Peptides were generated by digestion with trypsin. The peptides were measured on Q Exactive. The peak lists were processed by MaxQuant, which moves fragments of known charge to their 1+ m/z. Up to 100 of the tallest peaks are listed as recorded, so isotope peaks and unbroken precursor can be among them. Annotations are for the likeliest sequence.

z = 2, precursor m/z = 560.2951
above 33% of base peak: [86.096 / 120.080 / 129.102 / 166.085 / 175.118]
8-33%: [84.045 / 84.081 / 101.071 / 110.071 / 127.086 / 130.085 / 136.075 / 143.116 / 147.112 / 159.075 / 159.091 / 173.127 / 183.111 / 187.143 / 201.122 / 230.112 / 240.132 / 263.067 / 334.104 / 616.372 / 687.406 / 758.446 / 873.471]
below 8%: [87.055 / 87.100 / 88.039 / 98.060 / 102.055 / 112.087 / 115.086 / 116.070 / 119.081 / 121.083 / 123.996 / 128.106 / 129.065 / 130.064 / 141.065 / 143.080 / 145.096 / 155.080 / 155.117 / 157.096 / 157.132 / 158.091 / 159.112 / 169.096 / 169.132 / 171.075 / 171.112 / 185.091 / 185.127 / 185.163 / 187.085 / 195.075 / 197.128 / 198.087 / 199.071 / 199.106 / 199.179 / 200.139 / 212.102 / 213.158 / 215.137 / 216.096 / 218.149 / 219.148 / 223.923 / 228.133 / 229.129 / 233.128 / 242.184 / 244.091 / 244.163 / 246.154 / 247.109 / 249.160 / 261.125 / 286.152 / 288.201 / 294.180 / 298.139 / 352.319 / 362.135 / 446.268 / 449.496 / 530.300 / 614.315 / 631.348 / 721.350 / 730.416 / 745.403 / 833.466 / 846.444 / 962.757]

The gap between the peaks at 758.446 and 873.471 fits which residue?
A difference of 115.025 is observed; it matches aspartate (D), residue mass 115.027.

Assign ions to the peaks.
175.118 is y1 +R, 246.154 is y2 +A, 446.268 is y4 +SL, 616.372 is y6 +GI, 687.406 is y7 +A, 758.446 is y8 +A, 873.471 is y9 +D, 247.109 is b2 +VM[+15.9949], 362.135 is b3 +D, 158.091 is y1-NH3, 229.129 is y2-NH3, 183.111 is b2-CH4SO, 298.139 is b3-CH4SO, 334.104 is internal M[+15.9949]DA, 86.096 is Imm-L/I, 88.039 is Imm-D, 112.087 is Imm-R-NH3, 87.100 is Imm-L/I isotope

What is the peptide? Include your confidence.
VM[+15.9949]DAAGISLAR (near certain, 99%)

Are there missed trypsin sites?
None present.